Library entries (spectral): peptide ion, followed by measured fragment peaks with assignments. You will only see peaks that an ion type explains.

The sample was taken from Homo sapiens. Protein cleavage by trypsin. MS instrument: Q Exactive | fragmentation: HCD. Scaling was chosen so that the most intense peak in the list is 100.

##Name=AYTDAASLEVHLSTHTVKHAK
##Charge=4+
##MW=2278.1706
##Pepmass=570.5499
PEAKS
mass=102.055, height=7 <immonium E>
mass=110.072, height=24 <immonium H>
mass=115.087, height=4 <internal AA-CO>
mass=129.102, height=25 <y(1)-H2O>
mass=130.086, height=6 <y(1)-NH3>
mass=136.076, height=100 <immonium Y>
mass=143.081, height=5 <internal AA>
mass=147.113, height=11 <y(1)>
mass=159.076, height=13 <internal AS>
mass=171.076, height=8 <internal ST-H2O>
mass=187.071, height=13 <internal DA>
mass=189.087, height=10 <internal ST>
mass=201.123, height=7 <y(2)-NH3>
mass=207.113, height=68 <a(2)>
mass=209.103, height=5 <internal HA>
mass=217.082, height=30 <internal TD>
mass=218.150, height=6 <y(2)>
mass=235.107, height=17 <b(2)>
mass=237.124, height=4 <internal YT-CO>
mass=251.150, height=6 <internal HL>
mass=265.117, height=5 <internal YT>
mass=270.108, height=5 <internal TDA-H2O>
mass=288.118, height=17 <internal TDA>
mass=330.164, height=5 <internal SLE>
mass=343.196, height=7 <internal AASL>
mass=355.208, height=13 <y(3)>
mass=483.304, height=7 <y(4)>
mass=562.982, height=4 <y(15)+++>
mass=566.294, height=4 <precursor-NH3++++>
mass=629.853, height=12 <y(11)++>
mass=679.386, height=10 <y(12)++>
mass=683.420, height=6 <y(6)>
mass=734.906, height=5 <y(13)-H2O++>
mass=743.909, height=9 <y(13)++>
mass=800.453, height=7 <y(14)++>
mass=843.967, height=16 <y(15)++>
mass=879.486, height=7 <y(16)++>
mass=915.001, height=5 <y(17)++>
mass=915.510, height=8 <y(17)++ isotope>
mass=1008.557, height=8 <y(9)>
mass=1121.634, height=5 <y(10)>
mass=1258.689, height=5 <y(11)>
Estimated confidence: very strong, 99%